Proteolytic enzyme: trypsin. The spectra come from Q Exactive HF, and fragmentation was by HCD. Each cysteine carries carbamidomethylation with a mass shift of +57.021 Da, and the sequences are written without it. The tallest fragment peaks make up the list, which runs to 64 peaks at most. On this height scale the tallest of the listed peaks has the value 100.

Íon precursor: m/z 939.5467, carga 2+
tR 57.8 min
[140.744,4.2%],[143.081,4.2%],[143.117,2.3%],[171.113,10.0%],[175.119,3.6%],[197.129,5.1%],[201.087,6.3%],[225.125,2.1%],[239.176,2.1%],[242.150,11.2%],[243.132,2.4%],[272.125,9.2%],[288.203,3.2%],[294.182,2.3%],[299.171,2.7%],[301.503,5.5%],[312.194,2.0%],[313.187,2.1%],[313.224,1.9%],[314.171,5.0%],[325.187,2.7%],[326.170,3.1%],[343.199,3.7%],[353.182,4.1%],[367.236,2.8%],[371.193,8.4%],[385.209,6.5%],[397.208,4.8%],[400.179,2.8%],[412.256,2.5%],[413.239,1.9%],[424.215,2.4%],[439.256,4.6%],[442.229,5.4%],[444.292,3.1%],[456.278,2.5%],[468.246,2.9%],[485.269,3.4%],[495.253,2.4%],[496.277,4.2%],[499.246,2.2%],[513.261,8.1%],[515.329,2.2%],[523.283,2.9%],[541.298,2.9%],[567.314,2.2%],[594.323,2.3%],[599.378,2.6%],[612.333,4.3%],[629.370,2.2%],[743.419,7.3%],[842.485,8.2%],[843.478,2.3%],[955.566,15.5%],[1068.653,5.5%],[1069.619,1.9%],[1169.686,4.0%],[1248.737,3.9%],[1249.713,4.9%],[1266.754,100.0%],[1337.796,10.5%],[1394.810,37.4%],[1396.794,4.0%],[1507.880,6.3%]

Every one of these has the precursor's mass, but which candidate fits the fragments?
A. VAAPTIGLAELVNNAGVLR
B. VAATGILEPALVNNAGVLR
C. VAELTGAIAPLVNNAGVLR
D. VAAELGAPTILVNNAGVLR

Option: D; peptide: VAAELGAPTILVNNAGVLR.

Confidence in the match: very high, 99%
Matched peaks:
| m/z | ion |
|---|---|
| 143.08 | int(AA) |
| 143.12 | a2 |
| 171.11 | b2 |
| 175.12 | y1 |
| 201.09 | int(AE) |
| 225.13 | int(EL-H2O) |
| 242.15 | b3 |
| 243.13 | int(EL) |
| 272.13 | int(AAE) |
| 288.20 | y2 |
| 294.18 | int(PTI-H2O) |
| 312.19 | int(PTI) |
| 314.17 | int(AEL) |
| 343.20 | a4 |
| 353.18 | b4-H2O |
| 371.19 | b4 |
| 385.21 | int(AAEL) |
| 444.29 | y4 |
| 515.33 | y5 |
| 523.28 | b6-H2O |
| 541.30 | b6 |
| 594.32 | b7-H2O |
| 612.33 | b7 |
| 629.37 | y6 |
| 743.42 | y7 |
| 842.49 | y8 |
| 955.57 | y9 |
| 1068.65 | y10 |
| 1169.69 | y11 |
| 1248.74 | y12-H2O |
| 1249.71 | b13 |
| 1266.75 | y12 |
| 1337.80 | y13 |
| 1394.81 | y14 |
| 1507.88 | y15 |